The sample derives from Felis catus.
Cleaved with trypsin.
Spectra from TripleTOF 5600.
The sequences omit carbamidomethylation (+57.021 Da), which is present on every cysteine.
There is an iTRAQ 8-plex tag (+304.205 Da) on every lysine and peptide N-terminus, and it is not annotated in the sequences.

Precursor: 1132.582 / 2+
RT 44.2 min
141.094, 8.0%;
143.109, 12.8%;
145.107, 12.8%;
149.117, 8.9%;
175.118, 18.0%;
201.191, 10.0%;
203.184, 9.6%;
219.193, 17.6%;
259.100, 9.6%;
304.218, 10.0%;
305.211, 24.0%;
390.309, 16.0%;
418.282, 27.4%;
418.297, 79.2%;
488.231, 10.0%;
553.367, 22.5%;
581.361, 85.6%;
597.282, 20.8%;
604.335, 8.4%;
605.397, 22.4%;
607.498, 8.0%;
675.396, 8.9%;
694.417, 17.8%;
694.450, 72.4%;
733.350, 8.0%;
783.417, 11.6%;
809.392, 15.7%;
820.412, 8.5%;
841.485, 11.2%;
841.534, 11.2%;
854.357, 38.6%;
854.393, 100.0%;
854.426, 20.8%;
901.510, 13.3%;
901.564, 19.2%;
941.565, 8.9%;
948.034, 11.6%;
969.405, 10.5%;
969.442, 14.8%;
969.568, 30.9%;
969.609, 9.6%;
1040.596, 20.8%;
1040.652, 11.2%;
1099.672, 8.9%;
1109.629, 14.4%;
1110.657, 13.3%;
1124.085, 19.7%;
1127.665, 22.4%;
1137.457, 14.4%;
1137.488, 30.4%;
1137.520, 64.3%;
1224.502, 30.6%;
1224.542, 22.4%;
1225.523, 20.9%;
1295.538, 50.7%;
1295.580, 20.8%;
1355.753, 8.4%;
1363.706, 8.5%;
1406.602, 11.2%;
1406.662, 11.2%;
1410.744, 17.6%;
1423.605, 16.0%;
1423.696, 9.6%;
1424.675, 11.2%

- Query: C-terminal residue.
  Arginine, symbol R.

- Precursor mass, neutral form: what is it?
  By the relation M = (m/z − 1.00728) × 2, M is 2263.149 Da.

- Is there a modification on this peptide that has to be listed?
  No.

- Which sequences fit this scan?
  - LYIFQASPADAGEYVCR 99%

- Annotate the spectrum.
  854.393: y7
581.361: b2
418.297: b1
694.450: b3
969.568: b5
1137.488: y10
305.211: whole tag
553.367: a2
1224.542: y11
597.282: y4
1040.596: b6
1295.580: y12
175.118: y1
1410.744: b10
390.309: a1
1423.605: y13
1109.629: b7-H2O
1406.602: y13-NH3
969.405: y8

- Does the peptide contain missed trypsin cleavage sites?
  No site was missed.

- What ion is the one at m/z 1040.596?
  You are looking at b6 at m/z 1040.596, which corresponds to the first 6 residues (LYIFQA), charge 1+.

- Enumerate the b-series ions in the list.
  b1, b2, b3, b5, b6 and b10.

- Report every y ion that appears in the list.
  y1, y4, y7, y8, y10, y11, y12 and y13.